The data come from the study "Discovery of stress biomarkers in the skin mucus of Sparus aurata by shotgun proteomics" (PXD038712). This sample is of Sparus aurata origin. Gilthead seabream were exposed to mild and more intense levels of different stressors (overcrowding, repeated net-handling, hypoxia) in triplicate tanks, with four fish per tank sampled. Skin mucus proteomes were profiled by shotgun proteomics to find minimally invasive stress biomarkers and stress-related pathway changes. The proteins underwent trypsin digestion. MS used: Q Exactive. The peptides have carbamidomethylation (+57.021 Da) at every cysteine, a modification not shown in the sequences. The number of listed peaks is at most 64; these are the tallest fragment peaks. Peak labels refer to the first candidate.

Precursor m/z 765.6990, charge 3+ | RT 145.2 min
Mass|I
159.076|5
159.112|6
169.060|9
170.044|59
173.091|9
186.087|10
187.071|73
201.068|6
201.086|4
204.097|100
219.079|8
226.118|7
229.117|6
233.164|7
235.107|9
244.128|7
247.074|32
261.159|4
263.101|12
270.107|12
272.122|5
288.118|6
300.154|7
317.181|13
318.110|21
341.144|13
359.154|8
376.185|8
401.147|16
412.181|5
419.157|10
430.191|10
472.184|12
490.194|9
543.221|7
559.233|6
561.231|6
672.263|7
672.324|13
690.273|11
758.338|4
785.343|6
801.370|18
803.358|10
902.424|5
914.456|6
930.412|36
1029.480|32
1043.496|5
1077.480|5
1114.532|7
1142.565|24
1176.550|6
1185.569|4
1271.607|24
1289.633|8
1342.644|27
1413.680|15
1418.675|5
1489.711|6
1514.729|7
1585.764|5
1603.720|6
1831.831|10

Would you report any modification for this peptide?
No, there is none to report.

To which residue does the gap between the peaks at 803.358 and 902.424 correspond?
The spacing of 99.066 matches valine (V), whose residue mass is 99.068.

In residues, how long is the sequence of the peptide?
It has 21 residues.

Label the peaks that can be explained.
204.097: y2, 317.181: y3, 247.074: b2, 318.110: b3, 419.157: b4, 490.194: b5, 561.231: b6, 690.273: b7, 803.358: b8, 902.424: b9, 1603.720: b15, 1831.831: b17, 186.087: y2-H2O, 187.071: y2-NH3, 300.154: y3-NH3, 401.147: b4-H2O, 472.184: b5-H2O, 543.221: b6-H2O, 672.263: b7-H2O, 785.343: b8-H2O, 758.338: b14-NH3 2+, 219.079: a2, 173.091: internal AT, 201.086: internal AE, 226.118: internal ATA-H2O, 229.117: internal VE, 233.164: internal FL-CO, 235.107: internal DF-CO, 244.128: internal ATA, 261.159: internal FL, 263.101: internal DF, 270.107: internal DAT-H2O, 272.122: internal AAE, 288.118: internal DAT, 359.154: internal DATA, 376.185: internal LDF

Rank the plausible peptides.
MDATAAELVEERDTALDFLGQ - 99%

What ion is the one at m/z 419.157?
m/z 419.157: b4, the first 4 residues (MDAT), charge 1+.